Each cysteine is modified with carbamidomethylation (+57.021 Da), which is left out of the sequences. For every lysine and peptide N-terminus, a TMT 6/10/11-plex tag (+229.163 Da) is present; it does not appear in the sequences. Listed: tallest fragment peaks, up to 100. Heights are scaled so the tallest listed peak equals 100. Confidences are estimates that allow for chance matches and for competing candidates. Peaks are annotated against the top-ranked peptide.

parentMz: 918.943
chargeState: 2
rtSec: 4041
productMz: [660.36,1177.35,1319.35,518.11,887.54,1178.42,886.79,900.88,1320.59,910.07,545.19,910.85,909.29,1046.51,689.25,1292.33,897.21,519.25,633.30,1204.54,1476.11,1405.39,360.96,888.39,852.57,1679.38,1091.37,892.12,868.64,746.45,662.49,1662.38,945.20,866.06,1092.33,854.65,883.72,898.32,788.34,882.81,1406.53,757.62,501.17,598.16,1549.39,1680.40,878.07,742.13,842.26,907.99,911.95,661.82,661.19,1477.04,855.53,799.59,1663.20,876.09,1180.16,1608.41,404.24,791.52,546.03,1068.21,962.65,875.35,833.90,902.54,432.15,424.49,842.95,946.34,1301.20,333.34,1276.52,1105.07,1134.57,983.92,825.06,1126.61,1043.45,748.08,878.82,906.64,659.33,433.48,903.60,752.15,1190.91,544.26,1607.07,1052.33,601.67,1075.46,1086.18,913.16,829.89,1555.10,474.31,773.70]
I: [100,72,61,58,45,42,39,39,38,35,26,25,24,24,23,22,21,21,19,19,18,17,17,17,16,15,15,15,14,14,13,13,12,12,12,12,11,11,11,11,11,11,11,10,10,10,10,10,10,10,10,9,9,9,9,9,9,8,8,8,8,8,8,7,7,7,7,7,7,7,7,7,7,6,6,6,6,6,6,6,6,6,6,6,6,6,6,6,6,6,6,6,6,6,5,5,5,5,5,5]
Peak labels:
518.11,y4
633.30,y5
746.45,y6
875.35,y7
1046.51,y9
1177.35,y10
1292.33,y11
1405.39,y12
360.96,b1
432.15,b2
545.19,b3
660.36,b4
1091.37,b8
1204.54,b9
1319.35,b10
501.17,y4-NH3
945.20,b7-NH3
404.24,a2
910.07,prec-H2O^2
519.25,y4+i
546.03,b3+i
661.19,b4+i
946.34,b7-NH3+i
1092.33,b8+i
1178.42,y10+i
1406.53,y12+i
Match: MALDMGNEIDTQNR (secure, 99%)
PTMs: only the fixed ones; Intensity explained: 44%; Backbone bonds with an ion: 9 of 13; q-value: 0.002; Organism: Homo sapiens; Observed mass: 1835.871 Da; Residues the ladder does not order: G6-N7, T11-R14

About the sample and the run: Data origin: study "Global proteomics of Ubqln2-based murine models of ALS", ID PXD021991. The study's record names Homo sapiens and Mus musculus. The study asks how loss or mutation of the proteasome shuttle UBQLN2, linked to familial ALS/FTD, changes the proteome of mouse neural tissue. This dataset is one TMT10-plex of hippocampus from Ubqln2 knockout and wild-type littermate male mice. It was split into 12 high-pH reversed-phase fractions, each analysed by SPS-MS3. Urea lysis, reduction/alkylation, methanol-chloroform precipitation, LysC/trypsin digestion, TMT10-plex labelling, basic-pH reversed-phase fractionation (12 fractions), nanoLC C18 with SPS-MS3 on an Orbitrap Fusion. Sample details: material: hippocampus; tmt channels: Ubqln2 knockout and wild type littermates mixed; method: TMT10-plex SPS-MS3, Orbitrap Fusion; fraction: 2. The proteins underwent trypsin digestion. The data were collected using CID fragmentation. Low-resolution MS/MS; allow 0.5 m/z on fragment masses.